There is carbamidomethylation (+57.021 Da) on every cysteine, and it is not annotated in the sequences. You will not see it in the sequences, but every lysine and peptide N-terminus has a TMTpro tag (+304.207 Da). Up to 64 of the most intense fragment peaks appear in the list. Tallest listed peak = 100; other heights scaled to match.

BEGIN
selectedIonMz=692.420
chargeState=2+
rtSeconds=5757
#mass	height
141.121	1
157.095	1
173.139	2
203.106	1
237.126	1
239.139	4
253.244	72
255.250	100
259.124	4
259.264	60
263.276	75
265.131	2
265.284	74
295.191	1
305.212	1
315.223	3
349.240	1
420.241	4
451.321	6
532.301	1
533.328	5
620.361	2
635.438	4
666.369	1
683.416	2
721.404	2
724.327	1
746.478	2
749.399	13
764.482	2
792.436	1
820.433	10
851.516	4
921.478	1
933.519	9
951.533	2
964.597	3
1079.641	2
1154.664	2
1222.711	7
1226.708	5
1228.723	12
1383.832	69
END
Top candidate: DLSEALK
Posterior probability: 0.90
Could also be: none
PTMs: only the fixed ones
Elemental formula: C49[13C]14H108N10[15N]4O19
Calculated mass: 1382.8266 Da
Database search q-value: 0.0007
Measured neutral mass: 1382.825 Da
Order taken from the database: none
Labelled peaks:
precursor: 1383.832
b4: 749.399
b5: 820.433
b6: 933.519
y1: 451.321
b2: 533.328
y5: 851.516
b1: 420.241
y3: 635.438
y6: 964.597
y4-18: 746.478
a4: 721.404
precursor-18^2: 683.416
y4: 764.482
b3: 620.361
whole tag: 305.212
a5: 792.436

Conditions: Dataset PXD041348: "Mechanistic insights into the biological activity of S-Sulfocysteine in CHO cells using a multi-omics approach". organism=Cricetulus griseus. Sample conditions: run type: fraction series; strain: CHO-K1 GS; material: cells; extract: tryptic peptides, high pH reversed-phase fraction; fraction: fraction 2. The digesting enzyme was trypsin. Which instrument? timsTOF Pro.